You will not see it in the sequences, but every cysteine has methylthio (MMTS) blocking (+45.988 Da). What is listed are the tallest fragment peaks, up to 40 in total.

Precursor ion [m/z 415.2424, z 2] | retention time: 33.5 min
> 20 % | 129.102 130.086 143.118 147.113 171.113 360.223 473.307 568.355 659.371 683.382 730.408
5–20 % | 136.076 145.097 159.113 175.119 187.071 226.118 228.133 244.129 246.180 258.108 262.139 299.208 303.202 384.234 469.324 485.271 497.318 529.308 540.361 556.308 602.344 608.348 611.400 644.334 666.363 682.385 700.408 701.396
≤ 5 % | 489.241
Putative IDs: {"VAGELGGVK": "confident, 99%"}
Modified residues: none
Elemental formula: C36H64N10O12
Bond coverage: 8 of 8
Measured neutral mass: 828.470 Da
Ions assigned: 730.41: y8, 659.37: y7, 143.12: a2, 129.10: y1-H2O, 147.11: y1, 171.11: b2, 130.09: y1-NH3, 360.22: y4, 473.31: y5, 303.20: y3, 187.07: internal-GE, 228.13: b3, 246.18: y2, 258.11: internal-AGE, 602.34: y6
Apparently also in the isolation window: RVQLADK, charge 2, m/z 415.25; its peaks: 262.14: y2, 384.23: b3, 497.32: b4, 568.36: b5, 683.38: b6

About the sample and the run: The sample originates from Marchantia polymorpha. The digest was prepared with trypsin. The mass spectrometer used was Orbitrap Exploris 480, with HCD as the fragmentation method.